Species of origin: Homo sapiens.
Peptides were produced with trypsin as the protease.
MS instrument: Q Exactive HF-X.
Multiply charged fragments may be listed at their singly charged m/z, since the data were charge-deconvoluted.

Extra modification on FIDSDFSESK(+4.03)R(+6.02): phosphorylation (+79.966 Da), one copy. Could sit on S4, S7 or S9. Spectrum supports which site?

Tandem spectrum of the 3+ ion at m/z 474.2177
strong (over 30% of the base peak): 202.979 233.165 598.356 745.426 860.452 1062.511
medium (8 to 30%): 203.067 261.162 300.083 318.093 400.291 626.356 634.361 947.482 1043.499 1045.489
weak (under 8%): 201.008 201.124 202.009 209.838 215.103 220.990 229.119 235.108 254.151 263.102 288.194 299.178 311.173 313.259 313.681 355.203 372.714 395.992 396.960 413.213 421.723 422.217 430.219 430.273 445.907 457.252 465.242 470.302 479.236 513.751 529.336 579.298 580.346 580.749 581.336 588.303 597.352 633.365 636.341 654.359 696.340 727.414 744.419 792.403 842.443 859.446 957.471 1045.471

Placement on S7 fits y3 at 400.291 and y4 at 529.336; placement on S9 does not. S7 fits y6^2 at 422.217 and y5 at 696.340; the alternative, S4, fails to. The peptide is FIDSDFS(+79.97)ESK(+4.03)R(+6.02), with the modification on S7.

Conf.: high
Labelled peaks: int(ID-CO) 201.124, int(DS) 203.067, int(ID) 229.119, a2 233.165, int(DF-CO) 235.108, b2 261.162, int(DF) 263.102, int(DSD-H2O) 300.083, y2 313.259, int(DSD) 318.093, y3 400.291, y6-H2O^2 413.213, y6^2 422.217, y4 529.336, y9^2 580.749, y10-H3PO4^2 588.303, y5-H3PO4 598.356, y5 696.340, y6-H3PO4 745.426, y7-H3PO4 860.452, y8-H3PO4 947.482, y8 1045.471, y9-H3PO4 1062.511